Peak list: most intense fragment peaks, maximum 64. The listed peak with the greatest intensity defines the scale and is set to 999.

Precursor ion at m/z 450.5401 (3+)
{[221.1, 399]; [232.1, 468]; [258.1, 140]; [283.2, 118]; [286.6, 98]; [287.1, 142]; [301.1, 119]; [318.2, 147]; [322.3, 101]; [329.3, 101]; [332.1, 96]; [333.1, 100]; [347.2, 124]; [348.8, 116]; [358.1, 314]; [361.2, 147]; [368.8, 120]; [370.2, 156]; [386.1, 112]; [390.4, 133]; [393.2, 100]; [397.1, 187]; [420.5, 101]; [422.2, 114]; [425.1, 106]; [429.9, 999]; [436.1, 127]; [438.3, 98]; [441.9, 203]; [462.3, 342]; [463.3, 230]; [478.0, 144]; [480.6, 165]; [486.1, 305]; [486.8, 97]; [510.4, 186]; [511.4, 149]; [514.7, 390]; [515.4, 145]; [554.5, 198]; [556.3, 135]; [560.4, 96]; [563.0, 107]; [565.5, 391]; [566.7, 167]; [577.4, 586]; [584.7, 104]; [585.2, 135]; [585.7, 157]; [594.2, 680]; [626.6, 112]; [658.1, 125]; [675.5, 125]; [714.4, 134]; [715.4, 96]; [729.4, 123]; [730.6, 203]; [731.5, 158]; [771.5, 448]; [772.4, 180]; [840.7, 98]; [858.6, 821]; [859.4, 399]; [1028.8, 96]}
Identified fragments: 221.1 b2+ | 232.1 y2+ | 258.1 y7+++ | 322.3 b3+ | 358.1 y6++ | 361.2 y3+ | 429.9 y8++ | 462.3 y4+ | 486.1 y9++ | 514.7 y10++ | 565.5 y11++ | 577.4 y5+ | 594.2 y12++ | 714.4 y6+ | 771.5 y7+ | 772.4 y7+ isotope | 858.6 y8+ | 1028.8 y10+
Top candidate: YGTGLSGHDTEGR
How sure: 99%
Calculated monoisotopic mass: 1348.6008 Da
Precursor mass error: -1.7 ppm
Cleavages seen: 11 of 12
Protein match: DNA-(apurinic or apyrimidinic site) endonuclease, chloroplastic (ARP, P45951)
Position in protein: 362-374

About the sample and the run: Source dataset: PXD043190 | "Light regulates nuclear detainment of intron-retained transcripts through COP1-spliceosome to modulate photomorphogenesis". Taxon: Arabidopsis thaliana. The protease used was trypsin. Instrument: Orbitrap Fusion, HCD. Fragment m/z values are accurate only to about 0.5.